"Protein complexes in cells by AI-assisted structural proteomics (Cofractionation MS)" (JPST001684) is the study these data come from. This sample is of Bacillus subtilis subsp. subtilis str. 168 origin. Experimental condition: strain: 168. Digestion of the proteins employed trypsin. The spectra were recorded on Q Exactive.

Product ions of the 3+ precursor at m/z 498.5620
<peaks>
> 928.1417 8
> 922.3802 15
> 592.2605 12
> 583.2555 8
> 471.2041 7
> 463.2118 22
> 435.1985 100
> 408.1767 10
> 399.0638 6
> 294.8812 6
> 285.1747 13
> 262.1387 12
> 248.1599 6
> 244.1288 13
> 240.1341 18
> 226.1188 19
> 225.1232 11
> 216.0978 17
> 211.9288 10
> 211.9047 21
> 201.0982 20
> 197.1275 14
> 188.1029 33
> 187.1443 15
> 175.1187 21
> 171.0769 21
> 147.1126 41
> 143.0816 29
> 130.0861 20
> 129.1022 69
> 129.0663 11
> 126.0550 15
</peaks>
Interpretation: NTLDKDNTENSDK
Probability correct: 99%
Calculated mass: 1492.6641 Da
Mass error: +0.0 ppm
Intensity explained: 41%
Bonds covered: 7 of 12
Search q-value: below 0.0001
Protein match: DNA-directed RNA polymerase subunit beta (rpoB, P37870)
Location: 219-231
Organism: Bacillus subtilis
Precursor neutral mass: 1492.664 Da
Residues the ladder does not order: N1-T2, D4-K5, D6-T8, N10-S11
Explained peaks: y1-H2O+ 129.1022, y1-NH3+ 130.0861, y1+ 147.1126, a2+ 188.1029, b2+ 216.0978, y2-H2O+ 244.1288, y2+ 262.1387, y4+ 463.2118, y10++ 583.2555, y5+ 592.2605, y8+ 922.3802